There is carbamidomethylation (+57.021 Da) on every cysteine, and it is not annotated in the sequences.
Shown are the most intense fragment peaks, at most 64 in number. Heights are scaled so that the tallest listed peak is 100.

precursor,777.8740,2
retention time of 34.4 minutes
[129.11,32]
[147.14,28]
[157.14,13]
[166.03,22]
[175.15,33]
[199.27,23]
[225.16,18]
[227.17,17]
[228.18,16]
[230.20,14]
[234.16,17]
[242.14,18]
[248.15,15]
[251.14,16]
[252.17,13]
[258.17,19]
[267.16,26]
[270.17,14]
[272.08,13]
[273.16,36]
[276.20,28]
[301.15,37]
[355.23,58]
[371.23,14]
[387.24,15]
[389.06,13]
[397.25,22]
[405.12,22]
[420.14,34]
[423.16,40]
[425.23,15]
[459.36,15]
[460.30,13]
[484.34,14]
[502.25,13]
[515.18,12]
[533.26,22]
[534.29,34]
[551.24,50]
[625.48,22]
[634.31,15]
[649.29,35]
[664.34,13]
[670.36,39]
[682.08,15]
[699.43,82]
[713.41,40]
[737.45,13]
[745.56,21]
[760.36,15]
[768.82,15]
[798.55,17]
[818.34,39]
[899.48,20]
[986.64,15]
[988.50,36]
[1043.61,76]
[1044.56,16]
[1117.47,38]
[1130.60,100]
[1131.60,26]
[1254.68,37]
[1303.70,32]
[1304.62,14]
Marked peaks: 157.14 is y1-H2O, 175.15 is y1, 258.17 is y2-H2O, 273.16 is a2, 276.20 is y2, 301.15 is b2, 420.14 is b3-H2O, 502.25 is y4-NH3, 737.45 is b6, 768.82 is prec-H2O²⁺, 818.34 is y7, 988.50 is y9, 1117.47 is y10, 1254.68 is y11
Possible sequences: {"HYHEGLPTTWGTR": "99%"}
Elemental formula: C70H99N21O20
Precursor mass error: -2.6 ppm
Intensity explained: 24%
Bonds covered: 6 of 12
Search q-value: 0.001
Protein: Multifunctional procollagen lysine hydroxylase and glycosyltransferase LH3 (PLOD3, O60568)
Protein's organism: Homo sapiens
Observed mass: 1553.733 Da
Residues whose order the peaks leave open: H1-Y2, G5-L6, P7-G11

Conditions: The sample material stems from Homo sapiens. Sample details: run type: fraction series; strain: HCCLM3; material: cultured cells; health: hepatocellular carcinoma; medium: DMEM with 10% fetal bovine serum; extract: whole-cell lysate tryptic peptides, high-pH reversed-phase fractionated; fraction: 4. The digesting enzyme was trypsin. Acquired on Q Exactive HF with HCD. Fragment tolerance: 0.5 m/z.